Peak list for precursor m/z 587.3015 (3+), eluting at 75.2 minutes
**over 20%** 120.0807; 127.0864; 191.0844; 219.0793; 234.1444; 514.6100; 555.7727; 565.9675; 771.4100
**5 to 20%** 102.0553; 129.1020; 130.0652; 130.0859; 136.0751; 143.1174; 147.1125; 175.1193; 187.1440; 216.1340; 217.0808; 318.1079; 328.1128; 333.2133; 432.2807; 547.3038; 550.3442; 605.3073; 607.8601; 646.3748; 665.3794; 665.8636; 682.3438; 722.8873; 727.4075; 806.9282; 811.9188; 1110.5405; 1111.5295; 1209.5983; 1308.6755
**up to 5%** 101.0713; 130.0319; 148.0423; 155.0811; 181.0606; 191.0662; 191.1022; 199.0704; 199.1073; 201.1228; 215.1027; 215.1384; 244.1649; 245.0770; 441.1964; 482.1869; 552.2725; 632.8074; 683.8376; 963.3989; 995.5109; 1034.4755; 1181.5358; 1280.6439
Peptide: M(ox)APDDDRLALVDVVSK
ID confidence: 0.99
Molecular formula: C74H126N20O27S
Monoisotopic mass: 1758.8822 Da
Precursor mass error: +0.3 ppm
Matched intensity: 61%
Bonds covered: 11 of 15
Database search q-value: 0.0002
Species: Marchantia polymorpha
Neutral mass: 1758.883 Da
Residues whose order the peaks leave open: R7-L10
Fragment ions:
- y1, 147.1125
- y2, 234.1444
- y3, 333.2133
- y4, 432.2807
- y5, 547.3038
- y6, 646.3748
- y10^2, 550.3442
- y11^2, 607.8601
- y13^2, 722.8873
- y14^2, 771.4100
- y14^3, 514.6100
- y15^2, 806.9282
- b2, 219.0793
- y1-18, 129.1020
- y1-17, 130.0859
- y2-18, 216.1340
- b2-64, 155.0811
- b5-64, 482.1869
- a2, 191.0844
- parent-64^3, 565.9675
- internal VD, 215.1027
- internal PDD, 328.1128

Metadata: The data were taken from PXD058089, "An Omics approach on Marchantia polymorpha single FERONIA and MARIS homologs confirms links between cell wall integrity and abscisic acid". The biological material was derived from Marchantia polymorpha. Sample details: run type: fraction series; material: thallus with rhizoids; pooled conditions: Tak-1, Tak-2, Mpfer-1, Mpmri-1; extract: strong cation exchange fractionation; fraction: SCX fraction 6. Enzymatic digestion was performed using trypsin. Setup: Q Exactive Plus, HCD.